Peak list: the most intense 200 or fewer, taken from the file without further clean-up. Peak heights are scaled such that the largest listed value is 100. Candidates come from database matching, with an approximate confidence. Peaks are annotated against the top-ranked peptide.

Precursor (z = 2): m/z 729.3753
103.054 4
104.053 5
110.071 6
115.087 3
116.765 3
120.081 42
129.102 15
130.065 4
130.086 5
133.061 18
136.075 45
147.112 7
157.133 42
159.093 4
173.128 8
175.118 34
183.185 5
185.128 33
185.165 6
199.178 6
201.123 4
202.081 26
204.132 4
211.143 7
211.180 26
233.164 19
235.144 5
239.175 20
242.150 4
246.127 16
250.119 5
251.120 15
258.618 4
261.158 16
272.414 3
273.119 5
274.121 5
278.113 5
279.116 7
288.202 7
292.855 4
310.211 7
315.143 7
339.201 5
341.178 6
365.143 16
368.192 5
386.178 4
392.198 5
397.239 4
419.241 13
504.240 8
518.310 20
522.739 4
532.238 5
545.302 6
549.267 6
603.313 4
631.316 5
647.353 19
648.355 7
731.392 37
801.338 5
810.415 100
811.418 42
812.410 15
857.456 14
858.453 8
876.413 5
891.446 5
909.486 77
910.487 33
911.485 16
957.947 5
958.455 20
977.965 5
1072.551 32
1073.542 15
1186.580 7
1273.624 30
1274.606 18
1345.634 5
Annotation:
104.053  Imm-M
136.075  Imm-Y
157.133  a2
175.118  y1
185.128  b2
202.081  internal SN
250.119  internal NY-28
273.119  internal ASN
278.113  internal NY
288.202  y2
365.143  internal SNY
368.192  b4-18
419.241  y3
518.310  y4
532.238  b5-17
549.267  b5
631.316  b6-17
647.353  y5
648.355  y5 13C
810.415  y6
811.418  y6 13C
909.486  y7
910.487  y7 13C
911.485  y7 13C2
1072.551  y8
1186.580  y9
1273.624  y10
Match: LASNYVYEVMLR
Est. probability: 99%
Mods: none; Molecular formula: C66H104N16O19S; Monoisotopic mass: 1456.7384 Da; Precursor error: -1.6 ppm; Intensity explained: 55%; Bonds covered: 10 of 11; Protein's organism: Homo sapiens

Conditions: Material from Homo sapiens was analysed. Recorded for this sample: strain: K562; treatment: none (nuclear proteome); extract: nuclear extract, FASP digest; method: label-free, SAX fractionation; fraction: SAX pH 6. Cleavage enzyme: trypsin. Spectra were acquired by HCD fragmentation.